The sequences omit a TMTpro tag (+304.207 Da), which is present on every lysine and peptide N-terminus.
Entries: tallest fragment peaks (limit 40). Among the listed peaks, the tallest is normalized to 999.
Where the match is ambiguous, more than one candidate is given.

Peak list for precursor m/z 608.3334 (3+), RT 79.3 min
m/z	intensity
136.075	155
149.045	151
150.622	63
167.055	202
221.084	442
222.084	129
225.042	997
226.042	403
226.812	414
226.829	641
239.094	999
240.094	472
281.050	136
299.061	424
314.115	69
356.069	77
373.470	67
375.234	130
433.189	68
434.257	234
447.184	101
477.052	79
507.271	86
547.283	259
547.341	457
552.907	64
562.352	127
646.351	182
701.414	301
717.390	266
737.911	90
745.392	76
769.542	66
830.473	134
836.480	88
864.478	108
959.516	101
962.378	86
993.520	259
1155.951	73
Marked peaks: {"136.075": "Y immonium", "375.234": "y3", "434.257": "b1", "447.184": "internal-PGYE", "547.283": "y5", "547.341": "b2", "646.351": "y6", "701.414": "b4", "717.390": "y7", "830.473": "y8", "836.480": "a5", "864.478": "b5", "959.516": "y9", "993.520": "b6"}
Best candidate: EIPGYELAVGDLSR
Confidence: 0.99
Elemental formula: C75[13C]7H132N18[15N]2O26
Precursor error: -0.7 ppm
Cleavages seen: 9 of 13
Protein: MepA protein (mepA, Q6MP34)
Residues: 366-379
Taxon: Bdellovibrio bacteriovorus
Observed mass: 1821.978 Da

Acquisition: Derived from Bdellovibrio bacteriovorus HD100. Sample conditions: strain: HD100 and K-12 MG1655; material: cell pellet; genotype: wild type; medium: Ca/HEPES buffer. Proteins were proteolysed with trypsin. Mass spectrometer used: Orbitrap Fusion Lumos.